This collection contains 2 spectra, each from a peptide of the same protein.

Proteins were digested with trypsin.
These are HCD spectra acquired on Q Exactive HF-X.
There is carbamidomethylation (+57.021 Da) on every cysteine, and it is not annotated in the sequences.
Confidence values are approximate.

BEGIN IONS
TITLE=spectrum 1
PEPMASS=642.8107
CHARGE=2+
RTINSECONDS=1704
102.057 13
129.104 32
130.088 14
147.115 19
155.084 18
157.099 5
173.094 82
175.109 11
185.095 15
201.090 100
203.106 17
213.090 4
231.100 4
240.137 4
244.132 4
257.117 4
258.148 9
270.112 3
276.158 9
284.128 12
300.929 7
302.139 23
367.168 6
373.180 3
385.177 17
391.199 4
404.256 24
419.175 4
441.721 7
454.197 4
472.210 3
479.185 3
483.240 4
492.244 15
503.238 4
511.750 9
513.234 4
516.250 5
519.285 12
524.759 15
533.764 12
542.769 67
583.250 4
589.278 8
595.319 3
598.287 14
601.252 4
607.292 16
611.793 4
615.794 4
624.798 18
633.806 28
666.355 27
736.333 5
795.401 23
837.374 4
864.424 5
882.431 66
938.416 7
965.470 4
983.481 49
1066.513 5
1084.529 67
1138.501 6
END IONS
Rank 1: AETTSEFDKEK
Probability: 99%
Peak annotations:
mz,ion
147.115,y1 +K
276.158,y2 +E
404.256,y3 +K
519.285,y4 +D
666.355,y5 +F
795.401,y6 +E
882.431,y7 +S
441.721,y7^2+
983.481,y8 +T
492.244,y8^2+
1084.529,y9 +T
542.769,y9^2+
607.292,y10^2+ +E
201.090,b2 +AE
302.139,b3 +T
1138.501,b10
129.104,y1-H2O
130.088,y1-NH3
258.148,y2-H2O
864.424,y7-H2O
965.470,y8-H2O
483.240,y8-H2O^2+
1066.513,y9-H2O
533.764,y9-H2O^2+
598.287,y10-H2O^2+
284.128,b3-H2O
385.177,b4-H2O
472.210,b5-H2O
601.252,b6-H2O
173.094,a2
633.806,p-H2O^2+
175.109,internal-TT-CO
185.095,internal-TT-H2O
203.106,internal-TT
213.090,internal-ET-H2O
231.100,internal-ET
244.132,internal-DK
373.180,internal-DKE
479.185,internal-SEFD
102.057,Imm-E

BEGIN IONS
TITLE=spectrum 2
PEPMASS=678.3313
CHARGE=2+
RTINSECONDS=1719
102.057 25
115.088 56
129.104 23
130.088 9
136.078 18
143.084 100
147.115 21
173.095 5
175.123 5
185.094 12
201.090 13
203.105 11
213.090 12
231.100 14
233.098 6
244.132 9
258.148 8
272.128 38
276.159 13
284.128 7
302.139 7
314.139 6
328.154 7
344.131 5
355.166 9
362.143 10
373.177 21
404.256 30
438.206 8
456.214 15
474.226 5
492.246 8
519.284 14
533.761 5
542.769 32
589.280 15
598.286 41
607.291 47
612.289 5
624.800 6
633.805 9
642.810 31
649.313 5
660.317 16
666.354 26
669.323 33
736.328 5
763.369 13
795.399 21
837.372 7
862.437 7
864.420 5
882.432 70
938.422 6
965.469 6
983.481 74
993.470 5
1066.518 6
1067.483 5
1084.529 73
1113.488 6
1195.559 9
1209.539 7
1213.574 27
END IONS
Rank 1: AAETTSEFDKEK
Probability: 99%
Peak annotations:
mz,ion
147.115,y1 +K
276.159,y2 +E
404.256,y3 +K
519.284,y4 +D
666.354,y5 +F
795.399,y6 +E
882.432,y7 +S
983.481,y8 +T
492.246,y8^2+
1084.529,y9 +T
542.769,y9^2+
1213.574,y10 +E
607.291,y10^2+
642.810,y11^2+ +A
143.084,b2 +AA
272.128,b3 +E
373.177,b4 +T
474.226,b5 +T
837.372,b8 +SEF
1209.539,b11 +DKE
129.104,y1-H2O
130.088,y1-NH3
258.148,y2-H2O
864.420,y7-H2O
965.469,y8-H2O
1066.518,y9-H2O
533.761,y9-H2O^2+
1195.559,y10-H2O
598.286,y10-H2O^2+
633.805,y11-H2O^2+
355.166,b4-H2O
456.214,b5-H2O
115.088,a2
244.132,a3
669.323,p-H2O^2+
173.095,internal-AE-CO
185.094,internal-TT-H2O
201.090,internal-AE
203.105,internal-TT
213.090,internal-ET-H2O
231.100,internal-ET
284.128,internal-AET-H2O
302.139,internal-AET
102.057,Imm-E

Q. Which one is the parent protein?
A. Chaperonin GroEL (groL, A0A5F0MH59, Carnobacterium divergens).

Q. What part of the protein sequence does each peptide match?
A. AAETTSEFDKEK (351-362), AETTSEFDKEK (352-362).

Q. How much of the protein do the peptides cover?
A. Together they cover 12 out of 542 residues (2%).